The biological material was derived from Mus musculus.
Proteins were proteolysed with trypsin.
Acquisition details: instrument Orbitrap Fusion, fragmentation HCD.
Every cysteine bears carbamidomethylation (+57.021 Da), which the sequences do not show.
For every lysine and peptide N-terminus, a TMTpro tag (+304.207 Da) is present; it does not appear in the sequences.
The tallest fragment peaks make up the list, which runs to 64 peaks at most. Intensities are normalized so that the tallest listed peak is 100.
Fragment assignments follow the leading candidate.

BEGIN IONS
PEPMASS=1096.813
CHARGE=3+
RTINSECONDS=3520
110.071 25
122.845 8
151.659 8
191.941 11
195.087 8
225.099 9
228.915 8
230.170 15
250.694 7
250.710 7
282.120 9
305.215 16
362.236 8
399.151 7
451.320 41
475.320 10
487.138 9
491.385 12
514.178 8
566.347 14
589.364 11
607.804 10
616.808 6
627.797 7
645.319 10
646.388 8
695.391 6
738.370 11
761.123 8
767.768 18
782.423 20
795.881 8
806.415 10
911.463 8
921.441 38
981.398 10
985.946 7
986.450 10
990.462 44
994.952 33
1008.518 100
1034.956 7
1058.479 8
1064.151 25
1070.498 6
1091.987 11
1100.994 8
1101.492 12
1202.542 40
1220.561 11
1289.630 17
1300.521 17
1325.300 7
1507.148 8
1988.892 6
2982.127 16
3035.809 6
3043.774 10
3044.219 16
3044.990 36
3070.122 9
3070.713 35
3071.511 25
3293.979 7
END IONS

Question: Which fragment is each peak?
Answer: [(1008.518, "y(6)"), (990.462, "b(7)-H3PO4"), (451.320, "y(1)"), (1202.542, "b(9)-H3PO4"), (921.441, "b(6)"), (994.952, "y(16)^2"), (110.071, "immonium H"), (1064.151, "p-H3PO4^3"), (782.423, "y(4)"), (1300.521, "b(9)"), (1289.630, "y(9)"), (305.215, "cleaved tag"), (566.347, "y(2)"), (1101.492, "y(18)^2 iso1"), (589.364, "b(3)"), (738.370, "y(11)^2"), (475.320, "b(2)"), (645.319, "y(9)^2"), (806.415, "b(5)"), (986.450, "y(16)-NH3^2"), (607.804, "y(8)-H2O^2"), (282.120, "int GHS"), (225.099, "int HS"), (362.236, "b(1)"), (195.087, "int GH"), (514.178, "int PDADD"), (911.463, "y(5)"), (795.881, "y(12)^2"), (1100.994, "y(18)^2"), (646.388, "b(4)"), (985.946, "y(16)-H2O^2"), (399.151, "int DPDA"), (695.391, "y(3)"), (616.808, "y(8)^2"), (1988.892, "y(16)")]

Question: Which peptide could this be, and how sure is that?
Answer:
* GLNGCDS(ph)PDPDADDSVGHSPESEDK	99%

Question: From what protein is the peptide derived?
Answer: Myocyte-specific enhancer factor 2C (Mef2c, Q8CFN5), residues 92 to 116.

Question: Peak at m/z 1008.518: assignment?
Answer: mz=1008.518; ion=y(6); description=the last 6 residues (PESEDK), charge 1+

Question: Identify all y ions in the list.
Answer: y1, y2, y3, y4, y5, y6, y8, y9, y11, y12, y16 and y18.